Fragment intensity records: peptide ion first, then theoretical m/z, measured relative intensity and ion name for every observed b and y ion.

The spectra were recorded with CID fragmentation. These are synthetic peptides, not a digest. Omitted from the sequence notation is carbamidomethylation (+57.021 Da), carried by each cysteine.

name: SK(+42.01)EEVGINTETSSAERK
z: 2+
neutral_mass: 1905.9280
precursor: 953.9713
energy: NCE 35
mz: [303.214, 387.187, 432.257, 500.751, 503.294, 516.230, 561.773, 590.326, 615.298, 646.826, 659.312, 672.320, 677.358, 696.360, 738.347, 760.881, 778.405, 785.404, 802.868, 825.402, 880.919, 899.447, 907.448, 910.455, 1000.495, 1008.496, 1122.539, 1129.537, 1235.623, 1292.644, 1391.713, 1520.755, 1604.729, 1649.798, 1760.830]
intensity: [4, 15, 2, 1, 8, 15, 1, 7, 6, 2, 2, 5, 15, 3, 1, 16, 22, 9, 3, 25, 2, 8, 10, 9, 1, 20, 53, 4, 15, 100, 24, 14, 7, 10, 1]
assignment: ["y2+", "b3+", "y3+", "b9++", "y4+", "b4+", "y10++", "y5+", "b5+", "y12++", "b12++", "b6+", "y6+", "y13++", "b14++", "y14++", "y7+", "b7+", "b15++", "y15++", "b16++", "b8+", "y8+", "y16++", "b9+", "y9+", "y10+", "b10+", "y11+", "y12+", "y13+", "y14+", "b15+", "y15+", "b16+"]

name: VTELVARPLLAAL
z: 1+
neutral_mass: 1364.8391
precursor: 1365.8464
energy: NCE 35
mz: [443.250, 500.344, 542.318, 597.397, 613.356, 753.498, 769.457, 824.535, 866.509, 923.604, 979.594, 1036.688, 1092.678, 1163.715, 1165.730, 1234.752, 1266.778]
intensity: [13, 1, 8, 20, 8, 23, 56, 15, 6, 18, 10, 100, 10, 14, 9, 18, 1]
assignment: ["b4+", "y5+", "b5+", "y6+", "b6+", "y7+", "b7+", "y8+", "b8+", "y9+", "b9+", "y10+", "b10+", "b11+", "y11+", "b12+", "y12+"]

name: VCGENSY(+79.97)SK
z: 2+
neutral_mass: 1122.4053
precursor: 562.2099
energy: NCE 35
mz: [260.106, 317.128, 446.170, 477.174, 512.676, 678.249, 807.292, 864.313, 977.307, 1024.344]
intensity: [21, 1, 7, 9, 37, 17, 2, 100, 1, 4]
assignment: ["b2+", "b3+", "b4+", "y3+", "y8++", "y5+", "y6+", "y7+", "b8+", "y8+"]